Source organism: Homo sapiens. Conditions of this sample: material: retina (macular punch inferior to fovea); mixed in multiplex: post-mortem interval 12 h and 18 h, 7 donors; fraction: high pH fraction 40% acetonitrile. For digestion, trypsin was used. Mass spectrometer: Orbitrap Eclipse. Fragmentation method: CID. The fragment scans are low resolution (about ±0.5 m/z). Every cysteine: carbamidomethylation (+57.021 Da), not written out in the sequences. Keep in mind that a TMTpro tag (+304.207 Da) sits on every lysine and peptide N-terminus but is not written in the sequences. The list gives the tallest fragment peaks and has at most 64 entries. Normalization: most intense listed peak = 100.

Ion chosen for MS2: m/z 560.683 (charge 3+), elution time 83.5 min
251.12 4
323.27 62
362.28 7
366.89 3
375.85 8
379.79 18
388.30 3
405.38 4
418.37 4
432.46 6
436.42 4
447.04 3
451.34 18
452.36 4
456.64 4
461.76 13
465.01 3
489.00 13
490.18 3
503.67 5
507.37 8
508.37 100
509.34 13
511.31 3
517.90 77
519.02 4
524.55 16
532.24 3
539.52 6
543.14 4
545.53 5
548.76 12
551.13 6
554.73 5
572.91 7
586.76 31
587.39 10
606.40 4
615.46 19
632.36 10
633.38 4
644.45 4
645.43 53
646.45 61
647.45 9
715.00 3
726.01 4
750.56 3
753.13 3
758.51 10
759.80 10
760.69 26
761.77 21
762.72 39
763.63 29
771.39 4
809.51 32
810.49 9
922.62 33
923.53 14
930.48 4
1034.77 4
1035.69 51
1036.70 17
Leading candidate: IIDYILHGK
Reliability: very strong, 99%
Backbone bonds with an ion: 7 of 8
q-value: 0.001
Order not fixed by the main ion series: I2-D3
Annotation:
251.12 4 n/a
323.27 62 y(3)(2+)
362.28 7 n/a
366.89 3 n/a
375.85 8 n/a
379.79 18 y(4)(2+)
388.30 3 n/a
405.38 4 b(4)(2+)
418.37 4 b(1)
432.46 6 n/a
436.42 4 y(5)(2+)
447.04 3 n/a
451.34 18 y(1)
452.36 4 y(1) M+1
456.64 4 n/a
461.76 13 b(5)(2+)
465.01 3 n/a
489.00 13 n/a
490.18 3 n/a
503.67 5 n/a
507.37 8 n/a
508.37 100 y(2)
509.34 13 y(2) M+1
511.31 3 n/a
517.90 77 y(6)(2+)
519.02 4 n/a
524.55 16 n/a
532.24 3 n/a
539.52 6 n/a
543.14 4 n/a
545.53 5 n/a
548.76 12 n/a
551.13 6 n/a
554.73 5 n/a
572.91 7 n/a
586.76 31 b(7)(2+)
587.39 10 n/a
606.40 4 b(8)-18(2+)
615.46 19 b(8)(2+)
632.36 10 y(8)(2+)
633.38 4 n/a
644.45 4 n/a
645.43 53 y(3)
646.45 61 b(3)
647.45 9 b(3) M+1
715.00 3 n/a
726.01 4 n/a
750.56 3 n/a
753.13 3 n/a
758.51 10 y(4)
759.80 10 n/a
760.69 26 n/a
761.77 21 n/a
762.72 39 n/a
763.63 29 n/a
771.39 4 n/a
809.51 32 b(4)
810.49 9 b(4) M+1
922.62 33 b(5)
923.53 14 b(5) M+1
930.48 4 n/a
1034.77 4 y(6)
1035.69 51 b(6)
1036.70 17 b(6) M+1